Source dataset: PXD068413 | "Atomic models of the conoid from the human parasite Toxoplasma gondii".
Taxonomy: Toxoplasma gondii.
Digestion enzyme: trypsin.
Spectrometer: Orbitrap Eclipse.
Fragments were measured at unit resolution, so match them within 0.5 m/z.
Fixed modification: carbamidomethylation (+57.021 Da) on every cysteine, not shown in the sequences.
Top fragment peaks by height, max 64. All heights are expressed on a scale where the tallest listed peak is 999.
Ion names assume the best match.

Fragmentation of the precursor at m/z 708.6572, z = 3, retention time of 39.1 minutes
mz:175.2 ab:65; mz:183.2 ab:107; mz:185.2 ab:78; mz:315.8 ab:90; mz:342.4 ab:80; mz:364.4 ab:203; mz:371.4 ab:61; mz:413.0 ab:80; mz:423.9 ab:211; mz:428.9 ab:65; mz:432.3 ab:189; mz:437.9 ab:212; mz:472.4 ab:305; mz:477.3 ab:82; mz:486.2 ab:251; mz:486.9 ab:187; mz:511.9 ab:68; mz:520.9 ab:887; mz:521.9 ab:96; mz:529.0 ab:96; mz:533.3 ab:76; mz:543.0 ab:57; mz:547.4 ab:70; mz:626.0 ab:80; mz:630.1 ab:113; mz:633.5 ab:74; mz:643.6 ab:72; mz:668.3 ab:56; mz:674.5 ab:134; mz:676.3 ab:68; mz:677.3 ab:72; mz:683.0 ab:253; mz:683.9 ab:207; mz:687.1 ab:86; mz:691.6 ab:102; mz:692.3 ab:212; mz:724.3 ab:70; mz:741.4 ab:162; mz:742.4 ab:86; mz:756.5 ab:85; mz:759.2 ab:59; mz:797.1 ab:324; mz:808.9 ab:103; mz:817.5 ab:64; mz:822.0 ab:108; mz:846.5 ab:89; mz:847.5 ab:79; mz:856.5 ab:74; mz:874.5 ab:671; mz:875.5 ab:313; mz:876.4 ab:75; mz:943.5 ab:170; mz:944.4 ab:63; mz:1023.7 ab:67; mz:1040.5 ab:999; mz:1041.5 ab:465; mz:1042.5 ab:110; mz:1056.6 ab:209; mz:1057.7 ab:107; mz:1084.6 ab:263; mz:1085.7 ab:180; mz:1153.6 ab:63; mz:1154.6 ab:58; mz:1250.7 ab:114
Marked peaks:
mz,ion
175.2,y1
432.3,y4
547.4,y5
741.4,y7
371.4,y7²⁺
943.5,y9
472.4,y9²⁺
1040.5,y10
520.9,y10²⁺
1153.6,y11
1250.7,y12
533.3,b4
315.8,b5²⁺
364.4,b6²⁺
874.5,b7
437.9,b7²⁺
486.2,b8²⁺
1084.6,b9
543.0,b9²⁺
692.3,b12²⁺
724.3,y7-NH3
511.9,y10-H2O²⁺
846.5,a7
742.4,y7 iso1
944.4,y9 iso1
1041.5,y10 iso1
1085.7,b9 iso1
Putative IDs: {"SCREPPFPLPSDGHDGAER": "99%"}
Formula: C89H134N28O31S; Monoisotopic mass: 2122.9491 Da; Precursor error: +0.3 ppm; Bond coverage: 11 of 18; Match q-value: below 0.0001; From protein: Uncharacterized protein (TGME49_266630, A0A125YLZ6); Protein's organism: Toxoplasma gondii; Measured neutral mass: 2122.950 Da